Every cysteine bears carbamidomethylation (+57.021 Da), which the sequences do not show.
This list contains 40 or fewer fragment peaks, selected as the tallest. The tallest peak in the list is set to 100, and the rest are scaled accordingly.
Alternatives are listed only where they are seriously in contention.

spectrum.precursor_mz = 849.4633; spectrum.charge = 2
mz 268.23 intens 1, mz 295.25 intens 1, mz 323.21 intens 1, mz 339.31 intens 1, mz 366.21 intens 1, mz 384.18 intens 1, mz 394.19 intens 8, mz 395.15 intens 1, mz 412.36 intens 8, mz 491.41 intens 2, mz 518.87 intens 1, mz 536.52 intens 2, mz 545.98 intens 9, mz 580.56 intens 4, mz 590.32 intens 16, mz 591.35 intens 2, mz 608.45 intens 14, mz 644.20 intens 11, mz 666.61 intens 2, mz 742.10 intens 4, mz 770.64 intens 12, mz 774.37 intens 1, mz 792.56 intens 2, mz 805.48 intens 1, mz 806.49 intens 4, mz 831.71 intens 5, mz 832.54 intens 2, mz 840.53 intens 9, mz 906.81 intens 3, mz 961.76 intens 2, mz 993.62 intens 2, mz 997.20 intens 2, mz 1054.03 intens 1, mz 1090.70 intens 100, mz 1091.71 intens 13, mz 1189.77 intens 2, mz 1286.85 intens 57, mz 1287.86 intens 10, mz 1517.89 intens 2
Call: ASGPVPVPSGPSEELLR(+6.02)
P(correct): 99%
Runners-up: n/a
PTMs: a heavy SILAC label on R17
Elemental formula: C68[13C]6H122N20O25
Bonds covered: 8 of 16
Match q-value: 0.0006
Taxon: Mus musculus
Measured neutral mass: 1696.912 Da
Labelled peaks: 295.25 b(4)-H2O; 394.19 b(5)-H2O; 395.15 b(5)-H2O isotope; 412.36 b(5); 491.41 b(6)-H2O; 536.52 y(4); 545.98 y(10) 2+; 580.56 a(7); 590.32 b(7)-H2O; 591.35 b(7)-H2O isotope; 608.45 b(7); 644.20 y(12) 2+; 742.10 y(14) 2+; 770.64 y(15) 2+; 792.56 b(9); 840.53 precursor-H2O 2+; 906.81 y(8); 1090.70 y(10); 1091.71 y(10) isotope; 1189.77 y(11); 1286.85 y(12); 1287.86 y(12) isotope; 1517.89 b(16)

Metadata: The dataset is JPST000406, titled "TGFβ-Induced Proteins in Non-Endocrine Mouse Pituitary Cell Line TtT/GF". The sample originates from Mus musculus. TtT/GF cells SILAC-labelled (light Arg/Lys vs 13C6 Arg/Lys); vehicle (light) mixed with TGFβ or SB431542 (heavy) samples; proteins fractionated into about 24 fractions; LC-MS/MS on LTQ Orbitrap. The sample: strain: TtT/GF; material: cultured cells; silac mix: vehicle (light) and TGFβ (heavy); fraction: fraction 5. Proteolytic enzyme: trypsin. Spectra were acquired on LTQ Orbitrap. Fragment tolerance: 0.5 m/z.